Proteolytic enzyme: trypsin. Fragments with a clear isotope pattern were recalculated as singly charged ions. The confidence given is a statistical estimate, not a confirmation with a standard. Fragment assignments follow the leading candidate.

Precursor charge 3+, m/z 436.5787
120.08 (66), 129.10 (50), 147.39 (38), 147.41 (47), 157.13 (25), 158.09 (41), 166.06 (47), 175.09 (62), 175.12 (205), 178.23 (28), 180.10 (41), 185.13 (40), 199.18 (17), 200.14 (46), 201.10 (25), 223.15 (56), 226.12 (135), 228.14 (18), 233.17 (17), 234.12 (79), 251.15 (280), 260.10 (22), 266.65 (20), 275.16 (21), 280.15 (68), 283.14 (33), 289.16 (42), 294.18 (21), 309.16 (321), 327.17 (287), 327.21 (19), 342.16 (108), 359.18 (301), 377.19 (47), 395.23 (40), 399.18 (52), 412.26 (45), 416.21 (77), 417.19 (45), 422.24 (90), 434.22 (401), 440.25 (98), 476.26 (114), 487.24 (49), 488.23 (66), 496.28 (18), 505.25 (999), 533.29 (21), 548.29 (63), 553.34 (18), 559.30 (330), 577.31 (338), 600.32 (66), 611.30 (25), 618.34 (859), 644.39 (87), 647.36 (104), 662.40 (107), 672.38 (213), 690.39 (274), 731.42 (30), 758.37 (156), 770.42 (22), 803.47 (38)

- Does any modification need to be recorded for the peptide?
  Yes, specifically oxidation on W10.

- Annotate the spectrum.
  157.13 int(IA-CO); 158.09 y1-NH3; 175.12 y1; 185.13 int(IA); 223.15 a2; 226.12 int(PQ); 251.15 b2; 260.10 int(GW[+15.9949]); 280.15 b5-H2O^2+; 289.16 b5^2+; 309.16 int(PQT-H2O); 327.17 int(PQT); 359.18 y2-H2O; 377.19 y2; 416.21 y3-H2O; 434.22 y3; 440.25 int(PQTI); 476.26 b4; 487.24 y4-H2O; 505.25 y4; 553.34 int(PQTII); 559.30 b5-H2O; 577.31 b5; 618.34 y5; 662.40 a6; 672.38 b6-H2O; 690.39 b6; 731.42 y6

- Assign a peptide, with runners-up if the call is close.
  LHPQTIIAGW[+15.9949]R (90%)

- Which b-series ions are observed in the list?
  b2, b4, b5 and b6.

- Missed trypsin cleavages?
  No missed cleavages.

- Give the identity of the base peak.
  m/z 505.25 is assigned as y4, that is, the last 4 residues (AGWR), charge 1+.